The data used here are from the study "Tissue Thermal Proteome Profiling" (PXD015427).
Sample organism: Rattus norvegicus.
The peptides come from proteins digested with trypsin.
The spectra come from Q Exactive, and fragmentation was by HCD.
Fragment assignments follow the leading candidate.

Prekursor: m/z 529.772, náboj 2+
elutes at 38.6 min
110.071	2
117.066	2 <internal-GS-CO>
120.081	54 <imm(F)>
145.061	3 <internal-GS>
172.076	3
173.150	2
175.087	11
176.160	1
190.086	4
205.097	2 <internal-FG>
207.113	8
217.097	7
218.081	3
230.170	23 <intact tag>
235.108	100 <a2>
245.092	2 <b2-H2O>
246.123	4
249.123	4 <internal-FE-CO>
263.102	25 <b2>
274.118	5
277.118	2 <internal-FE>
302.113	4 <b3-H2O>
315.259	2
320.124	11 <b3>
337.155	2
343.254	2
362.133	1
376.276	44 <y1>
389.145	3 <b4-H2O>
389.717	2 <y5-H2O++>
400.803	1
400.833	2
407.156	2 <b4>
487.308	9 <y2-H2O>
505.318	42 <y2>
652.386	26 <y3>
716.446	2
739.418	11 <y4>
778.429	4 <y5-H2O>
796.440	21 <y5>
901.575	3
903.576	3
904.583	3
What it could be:
- DFGSFEK[+229.1629] (very high)
Mods: a TMT 6/10/11-plex tag on K7
Elemental formula: C46[13C]4H72N9[15N]O15
Calculated monoisotopic mass: 1057.5283 Da
Intensity explained: 85%
Bond coverage: 5 of 6
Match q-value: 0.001
Protein match: Superoxide dismutase [Mn], mitochondrial (Sod2, P07895)
Taxon: Rattus norvegicus
Observed mass: 1057.529 Da
Order not shown by the fragments: D1-F2